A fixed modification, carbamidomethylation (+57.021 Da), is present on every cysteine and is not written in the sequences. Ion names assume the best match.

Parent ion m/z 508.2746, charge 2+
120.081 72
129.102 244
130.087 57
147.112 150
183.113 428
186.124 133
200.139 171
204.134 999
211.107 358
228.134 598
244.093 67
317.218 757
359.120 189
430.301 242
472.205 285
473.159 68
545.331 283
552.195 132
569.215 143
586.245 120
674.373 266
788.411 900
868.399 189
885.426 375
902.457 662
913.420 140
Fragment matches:
147.11 → y1
204.13 → y2
317.22 → y3
430.30 → y4
545.33 → y5
674.37 → y6
788.41 → y7
902.46 → y8
228.13 → b2
586.25 → b5
129.10 → y1-H2O
130.09 → y1-NH3
186.12 → y2-H2O
885.43 → y8-NH3
211.11 → b2-NH3
569.22 → b5-NH3
200.14 → a2
244.09 → NE internal
359.12 → NED internal
472.21 → NEDI internal
473.16 → NNED internal
Call: LNNEDILGK
Confidence in the match: 99%
Chemical formula: C43H74N12O16 | Theoretical neutral mass: 1014.5346 Da | Bond coverage: 8 of 8 | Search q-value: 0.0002 | Protein match: Alveolin domain containing intermediate filament IMC14 (BN1205_073840, V4YVB5) | Organism: Toxoplasma gondii | Precursor neutral mass: 1014.535 Da | Order not fixed by the main ion series: none

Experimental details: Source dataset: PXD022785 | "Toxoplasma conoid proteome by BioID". The specimen is from Toxoplasma gondii RH. Sample details: strain: RH Δku80 TATi; material: tachyzoites; treatment: biotin; dose: 150 µM; time: 24 h; medium: ED1 medium in human foreskin fibroblasts; extract: streptavidin pulldown. Digestion of the proteins employed trypsin. Run on Q Exactive.